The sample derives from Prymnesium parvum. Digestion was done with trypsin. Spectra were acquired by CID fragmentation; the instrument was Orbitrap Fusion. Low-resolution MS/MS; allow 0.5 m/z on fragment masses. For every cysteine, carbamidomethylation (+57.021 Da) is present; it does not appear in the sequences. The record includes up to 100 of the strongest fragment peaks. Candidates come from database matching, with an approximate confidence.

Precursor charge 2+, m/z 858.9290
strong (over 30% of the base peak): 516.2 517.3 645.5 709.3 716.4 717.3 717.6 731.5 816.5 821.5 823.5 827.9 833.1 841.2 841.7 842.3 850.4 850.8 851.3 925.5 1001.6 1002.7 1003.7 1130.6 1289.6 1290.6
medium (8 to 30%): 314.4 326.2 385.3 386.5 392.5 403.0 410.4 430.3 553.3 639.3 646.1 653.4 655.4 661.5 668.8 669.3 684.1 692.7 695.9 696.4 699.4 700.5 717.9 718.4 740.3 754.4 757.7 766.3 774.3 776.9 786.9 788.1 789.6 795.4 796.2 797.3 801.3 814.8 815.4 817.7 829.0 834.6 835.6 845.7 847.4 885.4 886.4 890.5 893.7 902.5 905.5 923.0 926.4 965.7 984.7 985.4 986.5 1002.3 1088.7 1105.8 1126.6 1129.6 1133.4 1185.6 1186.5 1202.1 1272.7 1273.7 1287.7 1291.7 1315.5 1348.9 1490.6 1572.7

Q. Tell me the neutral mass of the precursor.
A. The calculation (m/z − 1.00728) × 2 returns 1715.843 Da.

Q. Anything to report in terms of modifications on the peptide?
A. No modifications to list.

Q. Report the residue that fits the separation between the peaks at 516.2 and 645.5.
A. The gap is 129.3, which matches glutamate (E), residue mass 129.0.

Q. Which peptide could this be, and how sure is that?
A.
#1 LNSLCQGEVAELQQK (0.99)

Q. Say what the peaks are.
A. 516.2 y4 | 645.5 y5 | 815.4 y7 | 1001.6 y9 | 1129.6 y10 | 1289.6 y11 | 902.5 b8 | 385.3 y3-18 | 410.4 b4-18 | 699.4 b6-17 | 716.4 y6 or b6 | 850.4 prec-18^2+

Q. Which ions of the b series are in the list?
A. b8.

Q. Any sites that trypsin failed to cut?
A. The peptide contains none.